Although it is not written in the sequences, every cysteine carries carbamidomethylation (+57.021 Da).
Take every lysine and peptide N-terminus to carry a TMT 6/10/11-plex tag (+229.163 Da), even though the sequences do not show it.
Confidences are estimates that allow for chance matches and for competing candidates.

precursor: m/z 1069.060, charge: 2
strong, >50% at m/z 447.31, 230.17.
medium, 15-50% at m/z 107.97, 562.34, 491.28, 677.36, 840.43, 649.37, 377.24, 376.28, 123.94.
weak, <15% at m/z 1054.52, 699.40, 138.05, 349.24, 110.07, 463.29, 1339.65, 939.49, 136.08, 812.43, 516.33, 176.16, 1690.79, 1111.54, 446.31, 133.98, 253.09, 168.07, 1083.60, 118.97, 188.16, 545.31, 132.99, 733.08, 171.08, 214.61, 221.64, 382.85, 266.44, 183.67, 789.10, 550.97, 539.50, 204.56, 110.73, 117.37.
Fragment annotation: 447.31 y2 | 230.17 tag ion | 562.34 y3 | 491.28 b2 | 677.36 b3 | 840.43 b4 | 649.37 a3 | 377.24 b1 | 376.28 y1 | 1054.52 b6 | 699.40 y4 | 349.24 a1 | 110.07 imm(H) | 463.29 a2 | 1339.65 b9 | 939.49 b5 | 136.08 imm(Y) | 812.43 a4 | 1690.79 b12 | 1111.54 b7 | 253.09 internal HN[Deamidated] | 1083.60 y8 | 545.31 y3-NH3
Peptide: FNWYVDGVEVHN[Deamidated]AK
Reliability: secure, 99%
Runners-up: none
Formula: C94[13C]8H147N21[15N]2O27
Monoisotopic mass: 2136.1046 Da
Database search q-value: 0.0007
Precursor neutral mass: 2136.105 Da

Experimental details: Species of origin: Homo sapiens. Sample details: run type: fraction series; material: corneal stroma tissue (surgical lenticule); clinical group: myopia; tmt channels: low myopia (3 pools) and high myopia (3 pools); fraction: fraction 11. Enzymatic digestion was performed using trypsin. Tandem mass spectra were obtained on Q Exactive by means of HCD fragmentation.